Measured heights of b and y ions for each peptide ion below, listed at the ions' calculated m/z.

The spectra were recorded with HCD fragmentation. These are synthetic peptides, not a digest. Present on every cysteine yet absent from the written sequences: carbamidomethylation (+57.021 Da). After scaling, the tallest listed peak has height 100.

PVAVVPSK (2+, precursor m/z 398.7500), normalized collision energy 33
147.113: 11% y1
197.128: 16% b2
234.145: 14% y2
268.166: 15% b3
331.198: 100% y3
367.234: 13% b4
430.266: 12% y4
466.302: 4% b5
529.334: 2% y5
600.372: 14% y6
699.440: 6% y7

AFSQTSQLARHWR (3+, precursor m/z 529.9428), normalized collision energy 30
175.119: 3% y1
219.113: 10% b2
306.145: 1% b3
483.773: 1% y7 2+
498.257: 1% y3
527.289: 9% y8 2+
577.812: 25% y9 2+
641.842: 16% y10 2+
685.358: 100% y11 2+
758.892: 5% y12 2+

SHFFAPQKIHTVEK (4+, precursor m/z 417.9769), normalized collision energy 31
147.113: 37% y1
225.098: 75% b2
276.155: 20% y2
307.169: 3% y5 2+
360.545: 28% y9 3+
363.711: 3% y6 2+
372.167: 100% b3
375.224: 11% y3
427.758: 11% y7 2+
476.271: 33% y4
482.270: 3% y12 3+
491.788: 12% y8 2+
519.235: 56% b4
540.314: 55% y9 2+
575.833: 13% y10 2+
590.272: 33% b5
613.330: 22% y5
649.367: 3% y11 2+
726.414: 15% y6
815.383: 2% b7
854.509: 19% y7
982.568: 6% y8

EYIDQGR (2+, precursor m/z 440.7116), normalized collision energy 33
175.119: 7% y1
232.140: 16% y2
293.113: 7% b2
294.659: 2% y5 2+
360.199: 68% y3
475.226: 100% y4
588.310: 60% y5
751.373: 5% y6

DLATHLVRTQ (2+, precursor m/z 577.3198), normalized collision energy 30
147.076: 9% y1
229.118: 78% b2
248.124: 8% y2
300.155: 45% b3
377.222: 100% y6 2+
401.203: 17% b4
404.225: 38% y3
427.746: 82% y7 2+
453.761: 17% b8 2+
463.264: 86% y8 2+
503.294: 67% y4
504.285: 22% b9 2+
519.806: 46% y9 2+
538.262: 23% b5
616.378: 85% y5
651.346: 19% b6
750.414: 10% b7
753.437: 68% y6
854.484: 39% y7
906.516: 3% b8
925.521: 25% y8
1007.563: 2% b9

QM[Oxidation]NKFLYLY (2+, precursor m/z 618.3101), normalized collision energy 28
182.081: 86% y1
276.101: 10% b2
295.165: 100% y2
389.699: 9% b6 2+
390.144: 6% b3
423.742: 8% y6 2+
458.229: 9% y3
471.231: 52% b7 2+
518.239: 4% b4
527.773: 27% b8 2+
778.392: 29% b6
941.455: 54% b7
960.519: 10% y7
1054.539: 10% b8
1107.554: 2% y8

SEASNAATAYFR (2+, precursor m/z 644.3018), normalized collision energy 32
175.119: 26% y1
217.082: 100% b2
288.119: 28% b3
322.187: 12% y2
375.151: 3% b4
485.251: 18% y3
556.288: 28% y4
560.231: 8% b6
657.336: 69% y5
728.373: 100% y6
799.410: 57% y7
913.453: 45% y8
1000.485: 56% y9
1071.522: 44% y10

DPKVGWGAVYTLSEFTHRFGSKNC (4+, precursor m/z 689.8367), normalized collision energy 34
179.048: 36% y1
213.087: 7% b2
293.091: 16% y2
341.182: 12% b3
342.179: 2% b6 2+
370.690: 7% b7 2+
406.208: 21% b8 2+
421.186: 7% y3
434.708: 2% y7 2+
440.250: 11% b4
455.743: 10% b9 2+
490.558: 5% y12 3+
497.272: 4% b5
503.238: 9% y8 2+
508.218: 4% y4
528.253: 5% y13 3+
537.274: 4% b10 2+
553.762: 13% y9 2+
561.935: 6% y14 3+
565.240: 6% y5
587.798: 4% b11 2+
616.290: 9% y15 3+
627.296: 23% y10 2+
682.346: 2% b18 3+
683.351: 8% b6
691.817: 19% y11 2+
712.308: 11% y6
735.333: 100% y12 2+
740.373: 20% b7
791.875: 54% y13 2+
811.410: 49% b8
825.912: 4% b15 2+
842.399: 63% y14 2+
848.753: 2% y22 3+
868.409: 9% y7
910.478: 23% b9
923.931: 44% y15 2+
973.465: 9% y16 2+
1005.468: 7% y8
1008.983: 2% y17 2+
1037.494: 5% y18 2+
1073.542: 3% b10
1106.516: 6% y9
1159.045: 1% y20 2+
1174.589: 1% b11
1253.584: 1% y10